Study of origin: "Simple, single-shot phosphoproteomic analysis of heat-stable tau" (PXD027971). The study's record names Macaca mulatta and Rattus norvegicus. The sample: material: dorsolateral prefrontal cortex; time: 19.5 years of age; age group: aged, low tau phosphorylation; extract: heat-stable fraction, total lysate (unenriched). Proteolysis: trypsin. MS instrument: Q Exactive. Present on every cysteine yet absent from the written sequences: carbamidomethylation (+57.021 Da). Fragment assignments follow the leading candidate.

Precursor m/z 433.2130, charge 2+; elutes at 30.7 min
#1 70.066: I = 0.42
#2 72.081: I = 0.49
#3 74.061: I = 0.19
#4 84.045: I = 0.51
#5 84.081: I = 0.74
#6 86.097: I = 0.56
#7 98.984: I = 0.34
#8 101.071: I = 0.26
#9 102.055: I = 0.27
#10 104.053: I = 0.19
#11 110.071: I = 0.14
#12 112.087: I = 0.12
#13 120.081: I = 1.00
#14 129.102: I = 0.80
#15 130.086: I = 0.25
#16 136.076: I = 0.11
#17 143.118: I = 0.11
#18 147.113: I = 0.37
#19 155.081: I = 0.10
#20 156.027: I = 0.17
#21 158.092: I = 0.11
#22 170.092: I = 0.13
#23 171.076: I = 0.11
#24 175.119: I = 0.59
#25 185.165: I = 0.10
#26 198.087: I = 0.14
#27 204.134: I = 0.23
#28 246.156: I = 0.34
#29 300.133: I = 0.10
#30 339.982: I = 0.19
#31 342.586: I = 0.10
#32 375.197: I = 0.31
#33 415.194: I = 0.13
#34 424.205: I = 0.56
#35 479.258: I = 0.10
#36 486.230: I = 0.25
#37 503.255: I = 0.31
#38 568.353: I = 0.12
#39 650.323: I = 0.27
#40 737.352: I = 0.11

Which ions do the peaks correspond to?
y1 = 175.119, y2 = 246.156, y3 = 375.197, y4 = 503.255, y5 = 650.323, y6 = 737.352, y1-NH3 = 158.092, y4-NH3 = 486.230, b2-H2O = 198.087, a1 = 101.071, parent-H2O++ = 424.205, E-H2O immonium = 84.045, E immonium = 102.055, R-NH3 immonium = 112.087, F immonium = 120.081

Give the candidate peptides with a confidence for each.
- QSFQEAR [99%]

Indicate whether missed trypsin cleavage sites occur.
There are none.